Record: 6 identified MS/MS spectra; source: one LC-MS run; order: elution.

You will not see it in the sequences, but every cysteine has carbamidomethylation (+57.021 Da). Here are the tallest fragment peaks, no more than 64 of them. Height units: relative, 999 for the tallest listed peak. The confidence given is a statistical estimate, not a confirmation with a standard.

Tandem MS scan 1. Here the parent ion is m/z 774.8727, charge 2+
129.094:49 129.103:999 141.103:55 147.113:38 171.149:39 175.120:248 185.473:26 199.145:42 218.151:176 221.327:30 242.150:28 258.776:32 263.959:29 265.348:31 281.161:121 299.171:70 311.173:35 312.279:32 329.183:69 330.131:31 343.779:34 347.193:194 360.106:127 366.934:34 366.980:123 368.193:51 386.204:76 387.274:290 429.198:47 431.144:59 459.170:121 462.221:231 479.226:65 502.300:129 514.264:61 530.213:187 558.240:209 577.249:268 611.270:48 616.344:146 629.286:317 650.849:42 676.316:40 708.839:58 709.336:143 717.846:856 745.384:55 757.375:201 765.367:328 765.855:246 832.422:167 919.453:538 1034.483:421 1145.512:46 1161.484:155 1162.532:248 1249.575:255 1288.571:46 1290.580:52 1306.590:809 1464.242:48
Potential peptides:
* LKGSQDSSENDLVR selected as M+1 (confidence 90%)
Monoisotopic mass: 1546.7587 Da
Residues the ladder does not order: L12-V13
Fragment assignments:
- y13²⁺, 717.846
- y12, 1306.590
- y8, 919.453
- y9, 1034.483
- b12-NH3²⁺, 629.286
- y3, 387.274
- y11, 1249.575
- y1, 175.120
- y10, 1162.532
- y7, 832.422
- y5, 616.344
- y13-NH3²⁺, 709.336
- y4, 502.300
- y13-H2O²⁺, 708.839
- y6, 745.384
- y12-H2O, 1288.571
- y10-NH3, 1145.512

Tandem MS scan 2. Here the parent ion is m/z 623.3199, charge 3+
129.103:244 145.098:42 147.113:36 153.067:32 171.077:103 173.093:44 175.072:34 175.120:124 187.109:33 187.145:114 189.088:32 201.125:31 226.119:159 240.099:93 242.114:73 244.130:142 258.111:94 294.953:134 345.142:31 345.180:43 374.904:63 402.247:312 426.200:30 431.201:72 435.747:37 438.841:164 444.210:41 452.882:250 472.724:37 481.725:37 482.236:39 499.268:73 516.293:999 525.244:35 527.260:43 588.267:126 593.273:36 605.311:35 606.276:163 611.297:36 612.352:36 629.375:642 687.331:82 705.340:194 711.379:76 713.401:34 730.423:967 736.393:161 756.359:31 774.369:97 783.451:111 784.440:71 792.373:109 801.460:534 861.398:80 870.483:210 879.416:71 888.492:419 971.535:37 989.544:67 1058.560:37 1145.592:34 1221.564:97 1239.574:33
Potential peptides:
* SRTSSSVSSTSATINGGLR (confidence 90%)
Monoisotopic mass: 1866.9395 Da
Precursor error: -0.9 ppm
Residues the ladder does not order: S1-S6, G16-L18
Fragment assignments:
- y5, 516.293
- y7, 730.423
- y6, 629.375
- y8, 801.460
- y9, 888.492
- y4, 402.247
- y9-H2O, 870.483
- b7, 705.340
- b6, 606.276
- b6-H2O, 588.267
- y1, 175.120
- y8-H2O, 783.451
- b8, 792.373
- int TS-H2O, 171.077
- b13-H2O, 1221.564
- b8-H2O, 774.369
- b7-H2O, 687.331
- b9-H2O, 861.398
- y5-NH3, 499.268
- b9-H2O²⁺, 431.201
- y8-NH3, 784.440
- b9, 879.416
- y10, 989.544
- int AT, 173.093
- int AT-CO, 145.098
- y10-H2O, 971.535
- y9-H2O²⁺, 435.747
- b10-H2O²⁺, 481.725
- y11-H2O, 1058.560
- y6-NH3, 612.352
- b13-H2O²⁺, 611.297
- b11-H2O²⁺, 525.244
- y12-H2O, 1145.592
- y7-NH3, 713.401
- int SS, 175.072
- b13, 1239.574
- int SV, 187.109
- int TS, 189.088

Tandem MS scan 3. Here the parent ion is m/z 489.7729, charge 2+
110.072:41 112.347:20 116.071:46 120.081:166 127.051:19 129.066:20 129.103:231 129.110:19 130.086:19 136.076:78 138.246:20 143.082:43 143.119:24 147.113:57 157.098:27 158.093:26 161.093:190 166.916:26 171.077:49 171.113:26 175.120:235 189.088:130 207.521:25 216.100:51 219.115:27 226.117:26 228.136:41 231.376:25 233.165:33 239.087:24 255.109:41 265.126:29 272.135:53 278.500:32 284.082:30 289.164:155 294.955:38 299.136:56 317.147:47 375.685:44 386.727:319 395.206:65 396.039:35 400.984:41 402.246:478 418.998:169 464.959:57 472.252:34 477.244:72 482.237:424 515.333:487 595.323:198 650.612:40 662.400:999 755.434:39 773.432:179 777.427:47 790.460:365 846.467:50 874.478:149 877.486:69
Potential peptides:
* TSQFILNR (confidence 99%)
Monoisotopic mass: 977.5294 Da
Precursor error: +1.9 ppm
Residues the ladder does not order: none
Fragment assignments:
- y5, 662.400
- y4, 515.333
- y3, 402.246
- y6, 790.460
- y1, 175.120
- a2, 161.093
- y6-NH3, 773.432
- imm F, 120.081
- y2, 289.164
- b2, 189.088
- y7, 877.486
- b3-H2O, 299.136
- y2-NH3, 272.135
- int SQ, 216.100
- b2-H2O, 171.077
- b3, 317.147
- int LN, 228.136
- y1-NH3, 158.093

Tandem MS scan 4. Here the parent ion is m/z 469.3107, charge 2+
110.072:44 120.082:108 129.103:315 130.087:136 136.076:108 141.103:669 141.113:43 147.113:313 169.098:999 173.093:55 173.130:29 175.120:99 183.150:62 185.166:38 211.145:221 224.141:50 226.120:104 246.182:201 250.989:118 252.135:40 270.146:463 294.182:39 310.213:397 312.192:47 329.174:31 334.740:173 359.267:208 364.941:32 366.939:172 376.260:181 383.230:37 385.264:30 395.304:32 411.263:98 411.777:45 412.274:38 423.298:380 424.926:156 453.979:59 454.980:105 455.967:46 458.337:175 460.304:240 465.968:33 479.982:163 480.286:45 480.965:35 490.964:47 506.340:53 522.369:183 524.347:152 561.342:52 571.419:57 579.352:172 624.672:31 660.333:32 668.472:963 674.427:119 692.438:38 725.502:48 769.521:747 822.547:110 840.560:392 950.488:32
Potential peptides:
* PATPIVLVK (confidence 99%)
Monoisotopic mass: 936.6008 Da
Precursor error: +6.4 ppm
Residues the ladder does not order: none
Fragment assignments:
- b2, 169.098
- y6, 668.472
- y7, 769.521
- a2, 141.103
- b3, 270.146
- int PIV, 310.213
- y8, 840.560
- int PIVL, 423.298
- y1-H2O, 129.103
- y1, 147.113
- parent-H2O²⁺, 460.304
- int PI, 211.145
- y3, 359.267
- y2, 246.182
- int PIVLV, 522.369
- y7-H2O²⁺, 376.260
- y4, 458.337
- y6²⁺, 334.740
- b6, 579.352
- y1-NH3, 130.087
- b7-H2O, 674.427
- y8-H2O, 822.547
- int TPIV, 411.263
- int PI-CO, 183.150
- y5, 571.419
- int AT, 173.093
- b6-H2O, 561.342
- int TPI, 312.192
- b5, 480.286
- y8-H2O²⁺, 411.777
- b3-H2O, 252.135
- int TPI-H2O, 294.182
- b7, 692.438
- y8-NH3²⁺, 412.274
- int ATPI, 383.230
- y7²⁺, 385.264

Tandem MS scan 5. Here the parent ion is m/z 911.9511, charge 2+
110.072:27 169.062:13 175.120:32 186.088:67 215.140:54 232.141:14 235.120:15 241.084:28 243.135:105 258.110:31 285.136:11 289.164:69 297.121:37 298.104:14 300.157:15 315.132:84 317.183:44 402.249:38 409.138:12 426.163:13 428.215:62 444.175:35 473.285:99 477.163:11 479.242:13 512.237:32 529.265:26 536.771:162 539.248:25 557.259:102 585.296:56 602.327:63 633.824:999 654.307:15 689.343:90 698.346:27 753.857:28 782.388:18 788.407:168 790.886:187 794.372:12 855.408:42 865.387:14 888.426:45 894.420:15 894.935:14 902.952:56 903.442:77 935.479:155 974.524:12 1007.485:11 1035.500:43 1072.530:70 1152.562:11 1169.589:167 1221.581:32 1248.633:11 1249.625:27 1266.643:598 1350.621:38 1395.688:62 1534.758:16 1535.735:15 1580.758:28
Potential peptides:
* LEGQEPPHFWEALGGR (confidence 99%)
Monoisotopic mass: 1821.8798 Da
Precursor error: +4.3 ppm
Residues the ladder does not order: none
Fragment assignments:
- y11²⁺, 633.824
- y11, 1266.643
- y14²⁺, 790.886
- y7, 788.407
- y10, 1169.589
- y9²⁺, 536.771
- y8, 935.479
- b2, 243.135
- b5, 557.259
- y5, 473.285
- y12-H2O²⁺, 689.343
- int EGQ, 315.132
- parent-NH3²⁺, 903.442
- y9, 1072.530
- y3, 289.164
- int GQ, 186.088
- y6, 602.327
- b4, 428.215
- y12, 1395.688
- parent-H2O²⁺, 902.952
- y10²⁺, 585.296
- a2, 215.140
- b8, 888.426
- b9, 1035.500
- y15²⁺, 855.408
- b11, 1350.621
- y4, 402.249
- int EGQ-H2O, 297.121
- int EGQE, 444.175
- y1, 175.120
- b10, 1221.581
- int QE, 258.110
- y13-NH3²⁺, 753.857
- y14, 1580.758
- y11-NH3, 1249.625
- imm H, 110.072
- y12²⁺, 698.346
- a5, 529.265
- b5-H2O, 539.248
- int PH, 235.120
- b6, 654.307
- b3, 300.157
- y2, 232.141
- int PPHF, 479.242
- int HF, 285.136
- y11-H2O, 1248.633
- y10-NH3, 1152.562

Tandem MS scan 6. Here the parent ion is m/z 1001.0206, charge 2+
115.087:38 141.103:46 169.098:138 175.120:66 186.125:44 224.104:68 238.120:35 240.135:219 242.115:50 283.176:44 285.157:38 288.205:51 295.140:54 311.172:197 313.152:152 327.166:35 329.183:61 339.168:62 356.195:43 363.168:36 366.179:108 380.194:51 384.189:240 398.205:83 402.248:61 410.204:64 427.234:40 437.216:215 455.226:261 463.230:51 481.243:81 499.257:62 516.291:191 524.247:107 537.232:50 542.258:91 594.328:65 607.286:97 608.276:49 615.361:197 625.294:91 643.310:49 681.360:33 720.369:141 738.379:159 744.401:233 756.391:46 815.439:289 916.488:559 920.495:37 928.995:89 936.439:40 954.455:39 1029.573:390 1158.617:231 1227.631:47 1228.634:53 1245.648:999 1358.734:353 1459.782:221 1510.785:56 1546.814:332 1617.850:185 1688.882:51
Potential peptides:
* GSPAAASTISEITAEVNNLR (confidence 99%)
Monoisotopic mass: 2000.0174 Da
Precursor error: +4.6 ppm
Residues the ladder does not order: G1-S2
Fragment assignments:
- y11, 1245.648
- y8, 916.488
- y9, 1029.573
- y12, 1358.734
- y14, 1546.814
- y7, 815.439
- b6, 455.226
- b5, 384.189
- y6, 744.401
- y10, 1158.617
- y13, 1459.782
- int PAA, 240.135
- b6-H2O, 437.216
- int PAAA, 311.172
- y5, 615.361
- y4, 516.291
- y15, 1617.850
- b9-H2O, 738.379
- b4, 313.152
- int PA, 169.098
- b5-H2O, 366.179
- b7-H2O, 524.247
- b8-H2O, 625.294
- b7, 542.258
- y18²⁺, 928.995
- int PAAAS, 398.205
- b3-H2O, 224.104
- y1, 175.120
- int PAAAST, 499.257
- y3, 402.248
- b4-H2O, 295.140
- y11-H2O M+1, 1228.634
- y2, 288.205
- y16, 1688.882
- b3, 242.115
- b8, 643.310
- y11-H2O, 1227.631
- b9, 756.391
- int PA-CO, 141.103
- a5, 356.195
- a6, 427.234
- b11-H2O, 954.455
- a4, 285.157
- int SPAA, 327.166

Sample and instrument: The biological source of the sample is Homo sapiens. Note that fragmentation was by HCD.